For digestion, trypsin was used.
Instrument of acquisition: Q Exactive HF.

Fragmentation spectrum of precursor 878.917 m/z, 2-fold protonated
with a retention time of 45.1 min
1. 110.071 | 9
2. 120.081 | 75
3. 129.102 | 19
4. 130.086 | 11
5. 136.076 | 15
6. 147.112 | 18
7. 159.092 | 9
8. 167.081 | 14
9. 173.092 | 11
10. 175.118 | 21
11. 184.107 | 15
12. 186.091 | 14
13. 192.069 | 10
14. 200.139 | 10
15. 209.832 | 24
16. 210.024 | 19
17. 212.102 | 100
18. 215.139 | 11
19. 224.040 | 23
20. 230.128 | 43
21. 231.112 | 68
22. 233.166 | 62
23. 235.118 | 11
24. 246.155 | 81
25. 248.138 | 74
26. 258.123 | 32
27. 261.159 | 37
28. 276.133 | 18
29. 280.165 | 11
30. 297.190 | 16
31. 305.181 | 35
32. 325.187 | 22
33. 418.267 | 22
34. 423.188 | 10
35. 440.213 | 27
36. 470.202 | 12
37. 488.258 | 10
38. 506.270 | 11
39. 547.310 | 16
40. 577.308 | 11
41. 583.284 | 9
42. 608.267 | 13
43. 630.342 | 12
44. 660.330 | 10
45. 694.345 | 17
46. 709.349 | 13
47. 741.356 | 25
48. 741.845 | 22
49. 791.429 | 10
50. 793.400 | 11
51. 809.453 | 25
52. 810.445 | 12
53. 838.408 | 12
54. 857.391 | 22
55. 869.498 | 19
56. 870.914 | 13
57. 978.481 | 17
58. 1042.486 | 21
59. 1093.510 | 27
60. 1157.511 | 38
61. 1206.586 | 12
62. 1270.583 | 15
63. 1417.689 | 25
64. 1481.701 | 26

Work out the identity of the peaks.
  147.112 y1
  305.181 y3
  418.267 y4
  547.310 y5
  694.345 y6
  857.391 y7
  1042.486 y9
  1157.511 y10
  1270.583 y11
  1481.701 y13
  741.356 y13++
  276.133 b2
  129.102 y1-H2O
  130.086 y1-NH3
  630.342 y6-CH4SO
  978.481 y9-CH4SO
  1093.510 y10-CH4SO
  1417.689 y13-CH4SO
  709.349 y13-CH4SO++
  258.123 b2-H2O
  470.202 b4-NH3
  583.284 b5-NH3
  248.138 a2
  325.187 int. PNI
  440.213 int. PNID
  120.081 imm(F)
  136.076 imm(Y)

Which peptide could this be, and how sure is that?
QFPNIDNAYM[+15.9949]ELGTK 99%

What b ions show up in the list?
b2.